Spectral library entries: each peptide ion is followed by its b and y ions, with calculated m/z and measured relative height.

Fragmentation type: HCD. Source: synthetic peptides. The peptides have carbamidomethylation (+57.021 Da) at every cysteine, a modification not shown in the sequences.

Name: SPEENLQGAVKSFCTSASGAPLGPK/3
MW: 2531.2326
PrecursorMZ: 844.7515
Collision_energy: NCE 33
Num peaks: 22
147.1128 10 y1
185.0921 32 b2
244.1656 27 y2
301.1870 42 y3
314.1347 30 b3
414.2711 7 y4
443.1772 17 b4
511.3239 100 y5
557.2202 17 b5
582.3610 5 y6
639.3824 27 y7
670.3043 12 b6
726.4145 38 y8
754.3823 20 y15++
797.4516 22 y9
867.9458 9 y18++
884.4836 37 y10
985.5313 39 y11
1145.5619 24 y12
1292.6304 15 y13
1379.6624 28 y14
1507.7573 10 y15

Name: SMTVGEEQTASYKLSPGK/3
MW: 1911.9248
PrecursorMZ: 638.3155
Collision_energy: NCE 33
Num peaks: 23
147.1128 14 y1
204.1343 16 y2
219.0798 68 b2
301.1870 96 y3
320.1275 40 b3
388.2191 51 y4
440.2504 2 y8++
475.7689 4 y9++
501.3031 20 y5
590.3220 10 y11++
629.3981 21 y6
654.8433 17 y12++
719.3646 11 y13++
747.8754 100 y14++
792.4614 20 y7
797.4096 26 y15++
847.9334 27 y16++
879.4935 53 y8
950.5306 47 y9
1051.5782 52 y10
1179.6368 14 y11
1308.6794 11 y12
1494.7434 2 y14

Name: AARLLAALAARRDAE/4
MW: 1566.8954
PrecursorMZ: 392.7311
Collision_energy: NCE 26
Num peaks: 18
143.0815 2 b2
206.6370 2 b4++
263.1790 3 b5++
298.6976 2 b6++
299.1826 8 b3
301.1665 1 y8+++
359.1855 2 y6++
394.7041 21 y7++
412.2667 14 b4
451.2462 39 y8++
475.9477 13 y13+++
486.7647 73 y9++
499.6267 46 y14+++
522.2833 100 y10++
525.3508 18 b5
578.8253 5 y11++
596.3879 10 b6
667.4250 4 b7

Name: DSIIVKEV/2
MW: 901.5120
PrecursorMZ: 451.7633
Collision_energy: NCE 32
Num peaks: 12
118.0863 17 y1
203.0663 28 b2
247.1288 7 y2
316.1503 23 b3
350.7338 3 y6++
375.2238 100 y3
429.2344 9 b4
474.2922 59 y4
587.3763 55 y5
656.3978 2 b6
700.4603 11 y6
785.4404 5 b7

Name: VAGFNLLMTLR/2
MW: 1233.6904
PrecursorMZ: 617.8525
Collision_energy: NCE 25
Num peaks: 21
171.1128 53 b2
175.1190 10 y1
228.1343 26 b3
288.2030 9 y2
375.2027 13 b4
389.2507 27 y3
430.7548 2 y7++
489.2456 8 b5
504.2890 3 y8++
520.2912 60 y4
532.7997 4 y9++
568.3182 17 y10++
602.3297 11 b6
633.3752 92 y5
715.4138 5 b7
746.4593 39 y6
846.4542 2 b8
860.5023 77 y7
1007.5707 17 y8
1064.5922 100 y9
1135.6293 23 y10

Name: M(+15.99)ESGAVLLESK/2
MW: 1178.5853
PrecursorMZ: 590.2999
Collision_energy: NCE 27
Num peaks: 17
147.1128 6 y1
234.1448 26 y2
277.0853 55 b2
363.1874 20 y3
364.1173 16 b3
421.1388 2 b4
476.2715 28 y4
492.1759 8 b5
589.3555 37 y5
591.2443 7 b6
688.4240 23 y6
704.3284 6 b7
759.4611 10 y7
816.4825 48 y8
903.5146 100 y9
946.4550 4 b9
1032.5571 15 y10

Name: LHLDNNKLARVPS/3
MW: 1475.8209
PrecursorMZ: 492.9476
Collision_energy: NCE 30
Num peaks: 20
106.0499 8 y1
203.1026 100 y2
251.1503 48 b2
321.7003 4 y6++
364.2343 7 b3
385.7478 4 y7++
418.2247 5 b7++
458.2722 5 y4
474.7667 2 b8++
479.2613 6 b4
499.7907 8 y9++
529.3093 48 y5
557.3042 10 y10++
588.3358 4 b10++
593.3042 4 b5
613.8462 51 y11++
642.3933 53 y6
682.3757 16 y12++
707.3471 5 b6
770.4883 5 y7

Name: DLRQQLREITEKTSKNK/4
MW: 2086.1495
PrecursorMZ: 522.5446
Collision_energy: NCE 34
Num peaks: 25
131.0815 2 y2++
147.1128 35 y1
229.1183 8 b2
261.1557 27 y2
289.1689 18 y5++
353.2163 12 y6++
385.2194 4 b3
389.2507 9 y3
455.7645 8 b7++
476.2827 33 y4
504.2827 3 b12+++
520.2858 22 b8++
537.9653 23 b13+++
566.9760 4 b14+++
568.3197 6 y14+++
576.8278 22 b9++
577.3304 74 y5
609.6743 43 b15+++
620.3535 16 y15+++
627.3517 29 b10++
641.3365 5 b5
647.6886 22 b16+++
691.8730 100 b11++
705.4254 10 y6
755.9205 55 b12++